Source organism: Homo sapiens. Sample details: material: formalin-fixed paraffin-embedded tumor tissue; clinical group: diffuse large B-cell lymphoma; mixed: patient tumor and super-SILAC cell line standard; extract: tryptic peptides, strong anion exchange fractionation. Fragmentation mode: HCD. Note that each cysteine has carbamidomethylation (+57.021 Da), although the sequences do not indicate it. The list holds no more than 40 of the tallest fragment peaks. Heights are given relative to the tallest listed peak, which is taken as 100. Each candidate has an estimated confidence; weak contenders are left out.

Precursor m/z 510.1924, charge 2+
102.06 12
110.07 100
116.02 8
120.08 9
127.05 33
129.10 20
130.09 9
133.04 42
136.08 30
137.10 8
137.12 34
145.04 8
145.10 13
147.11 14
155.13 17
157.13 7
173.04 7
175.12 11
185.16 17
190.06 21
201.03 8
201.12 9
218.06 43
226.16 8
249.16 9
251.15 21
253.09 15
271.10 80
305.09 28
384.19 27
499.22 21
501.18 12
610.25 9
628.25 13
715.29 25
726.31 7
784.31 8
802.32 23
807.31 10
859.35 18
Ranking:
1. CGSSEDLHD (0.99)
Calculated monoisotopic mass: 1018.3662 Da
Mass error: +4.0 ppm
Matched intensity: 63%
Protein: Hepatoma-derived growth factor-related protein 2 (HDGFL2, Q7Z4V5)
Position in protein: 631-639
Taxon: Homo sapiens
Measured neutral mass: 1018.370 Da
Order taken from the database: H8-D9
Marked peaks: [(102.06, "Imm-E"), (110.07, "Imm-H"), (133.04, "a1"), (190.06, "a2"), (218.06, "b2"), (251.15, "internal-LH"), (253.09, "y2-H2O"), (271.10, "y2"), (305.09, "b3"), (384.19, "y3"), (499.22, "y4"), (501.18, "p-H2O 2+"), (610.25, "y5-H2O"), (628.25, "y5"), (715.29, "y6"), (784.31, "y7-H2O"), (802.32, "y7"), (859.35, "y8")]